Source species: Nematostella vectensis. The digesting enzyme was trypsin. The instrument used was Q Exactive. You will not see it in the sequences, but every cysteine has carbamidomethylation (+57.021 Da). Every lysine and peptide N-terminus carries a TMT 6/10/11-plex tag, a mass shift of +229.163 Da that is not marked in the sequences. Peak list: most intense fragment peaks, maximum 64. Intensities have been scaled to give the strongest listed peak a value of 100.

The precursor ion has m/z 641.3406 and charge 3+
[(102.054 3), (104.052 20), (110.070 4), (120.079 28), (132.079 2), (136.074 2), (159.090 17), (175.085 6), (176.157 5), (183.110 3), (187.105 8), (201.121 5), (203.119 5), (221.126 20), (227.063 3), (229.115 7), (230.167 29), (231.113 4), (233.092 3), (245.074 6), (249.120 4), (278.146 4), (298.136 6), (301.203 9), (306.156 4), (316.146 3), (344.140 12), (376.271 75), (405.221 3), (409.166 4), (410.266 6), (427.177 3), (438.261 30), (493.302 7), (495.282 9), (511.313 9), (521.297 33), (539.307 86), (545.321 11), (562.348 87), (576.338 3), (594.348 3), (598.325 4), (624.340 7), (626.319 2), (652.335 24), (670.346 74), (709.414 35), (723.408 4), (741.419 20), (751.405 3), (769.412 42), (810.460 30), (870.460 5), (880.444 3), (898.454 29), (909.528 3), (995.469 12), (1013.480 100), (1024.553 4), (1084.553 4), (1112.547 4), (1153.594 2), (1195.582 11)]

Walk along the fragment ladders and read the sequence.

The 3+ precursor ion, m/z 641.3406, has neutral mass 1921.000 Da.

y series from the C-terminal end, starting value H2O + H+ (19.018):
y1 376.271: +357.253 = K(+229.16)
y2 562.348: +186.077 = W
y3 709.414: +147.066 = F
y4 810.460: +101.046 = T
y5 909.528: +99.068 = V
y6 1024.553: +115.025 = D
y7 1153.594: +129.041 = E
Subtracting the last y ion from MH+: 768.41 = an unresolved gap

b series, N-terminal residue first, counted from a proton (1.007):
b1 301.203: +300.196 = A with the terminal +229.16
b2 438.261: +137.058 = H
b3 539.307: +101.046 = T
b4 670.346: +131.039 = M
b5 769.412: +99.066 = V
b6 898.454: +129.042 = E
b7 1013.480: +115.026 = D
b8 1112.547: +99.067 = V

The peptide matched here is AHTMVEDVTFWK; its mass is calculated as 1921.017 Da.

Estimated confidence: confident
Marked peaks: E immonium 102.054, M immonium 104.052, H immonium 110.070, F immonium 120.079, W immonium 159.090, int. VT-18 183.110, int. VT 201.121, int. MV-28 203.119, int. TF-28 221.126, int. ED-18 227.063, int. VE 229.115, tag ion 230.167, int. MV 231.113, int. TM 233.092, int. ED 245.074, int. TF 249.120, int. DVT-18 298.136, b1 301.203, int. DVT 316.146, int. VED 344.140, y1 376.271, a2 410.266, b2 438.261, a3 511.313, b3-18 521.297, b3 539.307, y2-17 545.321, y2 562.348, b4-18 652.335, b4 670.346, y3 709.414, a5 741.419, b5-18 751.405, b5 769.412, y4 810.460, a6 870.460, b6-18 880.444, b6 898.454, y5 909.528, b7-18 995.469, b7 1013.480, y6 1024.553, a8 1084.553, b8 1112.547, y7 1153.594, b9-18 1195.582